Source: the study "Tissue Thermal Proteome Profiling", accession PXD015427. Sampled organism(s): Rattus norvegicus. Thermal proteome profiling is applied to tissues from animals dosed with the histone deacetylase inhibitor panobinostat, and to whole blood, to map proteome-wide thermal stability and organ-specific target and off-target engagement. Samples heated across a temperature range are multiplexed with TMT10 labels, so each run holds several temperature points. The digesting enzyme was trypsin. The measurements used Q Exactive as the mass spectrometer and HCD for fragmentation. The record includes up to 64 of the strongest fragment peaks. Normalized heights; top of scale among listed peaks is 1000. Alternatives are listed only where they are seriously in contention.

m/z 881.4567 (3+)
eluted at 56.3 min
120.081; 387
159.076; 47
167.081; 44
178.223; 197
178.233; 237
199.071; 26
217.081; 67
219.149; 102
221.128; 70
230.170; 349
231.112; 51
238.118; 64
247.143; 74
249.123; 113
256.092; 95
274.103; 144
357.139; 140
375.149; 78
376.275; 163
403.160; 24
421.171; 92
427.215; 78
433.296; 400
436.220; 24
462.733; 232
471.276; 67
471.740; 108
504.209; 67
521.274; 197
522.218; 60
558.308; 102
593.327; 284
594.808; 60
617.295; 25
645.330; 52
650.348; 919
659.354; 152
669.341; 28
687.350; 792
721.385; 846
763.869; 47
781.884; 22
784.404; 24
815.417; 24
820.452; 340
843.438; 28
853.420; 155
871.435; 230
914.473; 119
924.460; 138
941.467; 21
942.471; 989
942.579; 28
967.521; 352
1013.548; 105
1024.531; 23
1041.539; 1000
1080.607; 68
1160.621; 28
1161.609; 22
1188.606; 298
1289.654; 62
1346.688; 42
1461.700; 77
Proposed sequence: (tmt)-PGSSEPSAVFTGDTLFVAGC(cam)GK(tmt)
Certainty: 99%
Other candidates: none
Modifications: a TMT 6/10/11-plex tag on the N-terminus, carbamidomethylation on C20 and a TMT 6/10/11-plex tag on K22
Calculated mass: 2641.3463 Da
Error: +0.7 ppm
Matched intensity: 84%
Bond coverage: 19 of 21
Source protein: Hydroxyacylglutathione hydrolase, mitochondrial (Hagh, O35952)
Precursor neutral mass: 2641.348 Da
Order not shown by the fragments: P1-S3
Explained peaks:
120.081; 387 <Imm-F>
159.076; 47 <SA internal>
167.081; 44 <?>
178.223; 197 <?>
178.233; 237 <?>
199.071; 26 <SE-H2O internal>
217.081; 67 <SE internal>
219.149; 102 <VF-CO internal>
221.128; 70 <FT-CO internal>
230.170; 349 <intact tag>
231.112; 51 <FT-H2O internal>
238.118; 64 <?>
247.143; 74 <VF internal>
249.123; 113 <FT internal>
256.092; 95 <TGD-H2O internal>
274.103; 144 <TGD internal>
357.139; 140 <?>
375.149; 78 <TGDT internal>
376.275; 163 <y1>
403.160; 24 <?>
421.171; 92 <FTGD internal>
427.215; 78 <?>
433.296; 400 <y2>
436.220; 24 <?>
462.733; 232 <?>
471.276; 67 <b3>
471.740; 108 <?>
504.209; 67 <?>
521.274; 197 <?>
522.218; 60 <?>
558.308; 102 <b4>
593.327; 284 <y3>
594.808; 60 <?>
617.295; 25 <?>
645.330; 52 <?>
650.348; 919 <y4>
659.354; 152 <a5>
669.341; 28 <b5-H2O>
687.350; 792 <b5>
721.385; 846 <y5>
763.869; 47 <?>
781.884; 22 <?>
784.404; 24 <b6>
815.417; 24 <?>
820.452; 340 <y6>
843.438; 28 <a7>
853.420; 155 <b7-H2O>
871.435; 230 <b7>
914.473; 119 <a8>
924.460; 138 <b8-H2O>
941.467; 21 <?>
942.471; 989 <b8>
942.579; 28 <?>
967.521; 352 <y7>
1013.548; 105 <a9>
1024.531; 23 <?>
1041.539; 1000 <b9>
1080.607; 68 <y8>
1160.621; 28 <?>
1161.609; 22 <?>
1188.606; 298 <b10>
1289.654; 62 <b11>
1346.688; 42 <b12>
1461.700; 77 <b13>